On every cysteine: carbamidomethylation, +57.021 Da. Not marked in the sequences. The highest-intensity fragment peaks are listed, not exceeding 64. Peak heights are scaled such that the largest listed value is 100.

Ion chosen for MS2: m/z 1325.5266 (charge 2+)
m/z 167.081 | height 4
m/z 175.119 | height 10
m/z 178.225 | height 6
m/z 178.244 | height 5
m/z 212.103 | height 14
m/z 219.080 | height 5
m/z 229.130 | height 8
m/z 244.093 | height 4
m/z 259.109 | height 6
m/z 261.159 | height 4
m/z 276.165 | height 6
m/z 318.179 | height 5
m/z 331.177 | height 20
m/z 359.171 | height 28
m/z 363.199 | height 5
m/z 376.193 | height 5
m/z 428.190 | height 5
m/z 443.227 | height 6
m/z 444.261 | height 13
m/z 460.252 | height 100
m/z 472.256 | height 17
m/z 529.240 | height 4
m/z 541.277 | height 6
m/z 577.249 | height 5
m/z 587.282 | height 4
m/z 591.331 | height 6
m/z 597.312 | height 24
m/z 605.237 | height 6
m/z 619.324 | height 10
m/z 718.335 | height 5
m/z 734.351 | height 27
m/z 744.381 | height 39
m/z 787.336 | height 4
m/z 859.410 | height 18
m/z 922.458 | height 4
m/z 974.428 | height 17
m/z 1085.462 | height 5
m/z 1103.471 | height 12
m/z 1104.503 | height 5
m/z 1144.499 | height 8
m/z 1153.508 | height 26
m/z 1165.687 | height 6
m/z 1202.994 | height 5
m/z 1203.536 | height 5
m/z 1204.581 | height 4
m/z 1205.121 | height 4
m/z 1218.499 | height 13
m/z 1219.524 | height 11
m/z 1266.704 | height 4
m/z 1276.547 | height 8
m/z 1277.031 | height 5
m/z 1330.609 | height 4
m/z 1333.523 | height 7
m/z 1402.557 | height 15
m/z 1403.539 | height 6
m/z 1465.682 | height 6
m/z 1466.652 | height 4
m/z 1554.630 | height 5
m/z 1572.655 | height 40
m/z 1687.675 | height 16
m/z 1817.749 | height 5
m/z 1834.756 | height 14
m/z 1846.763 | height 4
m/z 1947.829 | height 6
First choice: DMPGGFLFDGLS(ph)DDEDDFHPSTR
Certainty: firm, 99%
Lower-ranked matches: none close
Modified residues: phosphorylation on S12
Molecular formula: C111H157N28O44PS
Intensity explained: 69%
Bond coverage: 13 of 22
Protein: Ubiquitin-like protein 7 (Ubl7, Q91W67)
Organism: Mus musculus
Order taken from the database: D1-F6, F8-S12
Fragment ions: y4 = 460.252, y14-H3PO4 = 1572.655, y6 = 744.381, internal PGGF = 359.171, y21-H3PO4++ = 1153.508, y5 = 597.312, y7 = 859.410, y8 = 974.428, internal PGGFL = 472.256, y15-H3PO4 = 1687.675, y12-H3PO4 = 1402.557, internal PGG = 212.103, y16-H3PO4 = 1834.756, y10 = 1218.499, y9 = 1103.471, b12-H3PO4 = 1219.524, y1 = 175.119, internal PGGFLF = 619.324, p-H3PO4++ = 1276.547, y11 = 1333.523, b6 = 605.237, y17-H3PO4 = 1947.829, y4-NH3 = 443.227, y2 = 276.165, y3 = 363.199, y9-H2O = 1085.462, a2 = 219.080, b7 = 718.335, internal GFL = 318.179, internal FL = 261.159

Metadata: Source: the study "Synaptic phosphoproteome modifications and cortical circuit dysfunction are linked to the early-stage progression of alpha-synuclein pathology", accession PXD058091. Sampled organism(s): Mus musculus. Protease for the digest: trypsin. The fragmentation method was HCD, and the measurements were made on Orbitrap Fusion Lumos.